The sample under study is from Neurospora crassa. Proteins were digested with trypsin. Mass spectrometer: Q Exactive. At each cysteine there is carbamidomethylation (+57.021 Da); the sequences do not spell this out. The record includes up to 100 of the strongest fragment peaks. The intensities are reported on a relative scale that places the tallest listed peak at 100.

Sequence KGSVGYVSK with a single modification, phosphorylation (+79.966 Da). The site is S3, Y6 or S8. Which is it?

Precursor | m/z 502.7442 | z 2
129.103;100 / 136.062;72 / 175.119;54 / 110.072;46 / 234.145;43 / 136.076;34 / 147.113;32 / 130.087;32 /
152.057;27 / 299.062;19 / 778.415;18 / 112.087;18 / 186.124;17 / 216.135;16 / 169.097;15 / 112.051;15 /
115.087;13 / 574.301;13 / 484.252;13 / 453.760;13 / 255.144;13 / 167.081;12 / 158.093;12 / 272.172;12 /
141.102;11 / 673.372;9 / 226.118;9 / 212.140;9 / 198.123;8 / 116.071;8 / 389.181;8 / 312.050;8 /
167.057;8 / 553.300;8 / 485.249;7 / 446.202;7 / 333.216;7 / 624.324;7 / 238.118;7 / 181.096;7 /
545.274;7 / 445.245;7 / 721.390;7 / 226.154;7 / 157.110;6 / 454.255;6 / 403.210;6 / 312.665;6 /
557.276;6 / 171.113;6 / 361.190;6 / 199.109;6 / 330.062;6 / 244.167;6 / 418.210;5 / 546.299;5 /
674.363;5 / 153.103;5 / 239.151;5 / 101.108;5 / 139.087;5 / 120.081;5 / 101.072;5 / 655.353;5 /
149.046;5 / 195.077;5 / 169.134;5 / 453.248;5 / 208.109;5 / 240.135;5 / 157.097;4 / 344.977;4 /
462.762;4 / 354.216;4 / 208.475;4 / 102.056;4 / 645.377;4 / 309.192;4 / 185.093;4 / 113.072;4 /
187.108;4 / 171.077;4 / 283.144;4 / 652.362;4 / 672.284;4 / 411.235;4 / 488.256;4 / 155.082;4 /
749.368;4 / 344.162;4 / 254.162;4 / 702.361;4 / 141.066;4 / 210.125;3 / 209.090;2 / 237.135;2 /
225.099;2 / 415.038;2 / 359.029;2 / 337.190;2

y5 at 553.300 and y6 at 652.362 will fit S3 but will not fit Y6. When tested against y2 at 234.145, y3 at 333.216 and y5 at 553.300, the placement at S3 holds and the placement at S8 does not. The peptide is KGS(ph)VGYVSK, with the modification on S3.

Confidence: 99%
Labelled peaks:
ion	m/z
a1	101.108
y1-H2O	129.103
y1-NH3	130.087
imm Y	136.076
y1	147.113
b2-NH3	169.097
b2	186.124
y2-H2O	216.135
y2	234.145
b3-H3PO4	255.144
y3	333.216
b7-H3PO4++	337.190
b4-H3PO4	354.216
b5-H3PO4	411.235
prec-H3PO4++	453.760
y5	553.300
b6-H3PO4	574.301
y6	652.362
b6	672.284
b7-H3PO4	673.372
y7-H3PO4	721.390
y8-H3PO4	778.415